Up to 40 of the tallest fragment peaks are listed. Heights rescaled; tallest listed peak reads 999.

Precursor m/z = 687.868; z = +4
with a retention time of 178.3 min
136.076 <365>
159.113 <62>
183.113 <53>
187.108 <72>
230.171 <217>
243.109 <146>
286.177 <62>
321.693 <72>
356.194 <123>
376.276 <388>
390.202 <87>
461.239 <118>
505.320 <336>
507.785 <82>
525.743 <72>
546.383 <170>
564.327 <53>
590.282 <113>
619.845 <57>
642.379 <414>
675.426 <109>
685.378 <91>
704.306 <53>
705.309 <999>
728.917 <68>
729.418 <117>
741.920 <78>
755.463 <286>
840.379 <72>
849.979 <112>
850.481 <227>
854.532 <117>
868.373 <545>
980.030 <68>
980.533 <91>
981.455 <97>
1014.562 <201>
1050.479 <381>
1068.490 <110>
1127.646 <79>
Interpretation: [+229.1629]-C[+57.0215]AEDYLSVVLNQLC[+57.0215]VLHEK[+229.1629], 0.99
Modifications: a TMT 6/10/11-plex tag on the N-terminus, carbamidomethylation on C1, carbamidomethylation on C14 and a TMT 6/10/11-plex tag on K19; Molecular formula: C115[13C]8H200N28[15N]2O36S2; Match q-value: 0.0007; Neutral mass: 2747.443 Da; Termini: one end was not made by the enzyme
Explained peaks: 136.076 (imm. Y), 159.113 (int SV-CO), 187.108 (int SV), 230.171 (whole tag), 243.109 (int NQ), 286.177 (int SVV), 321.693 (y3²⁺), 356.194 (int LNQ), 376.276 (y1), 390.202 (b1), 461.239 (b2), 505.320 (y2), 507.785 (y6²⁺), 564.327 (y7²⁺), 590.282 (b3), 619.845 (y8-NH3²⁺), 642.379 (y3), 685.378 (y9²⁺), 705.309 (b4), 741.920 (y10²⁺), 755.463 (y4), 840.379 (a5), 854.532 (y5), 868.373 (b5), 981.455 (b6), 1014.562 (y6), 1050.479 (b7-H2O), 1068.490 (b7), 1127.646 (y7)

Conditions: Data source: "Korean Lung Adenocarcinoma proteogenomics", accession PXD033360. The sample derives from Homo sapiens. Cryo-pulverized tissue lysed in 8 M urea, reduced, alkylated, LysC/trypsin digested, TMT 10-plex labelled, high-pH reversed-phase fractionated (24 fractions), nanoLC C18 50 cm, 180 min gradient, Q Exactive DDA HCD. Experimental condition: material: lung tissue; clinical group: never-smoker lung adenocarcinoma without EGFR or ALK alteration; extract: tryptic peptides, high-pH reversed-phase fraction, global proteome; fraction: 17. The sample was digested using trypsin. Fragment spectra were generated by HCD and measured on Q Exactive.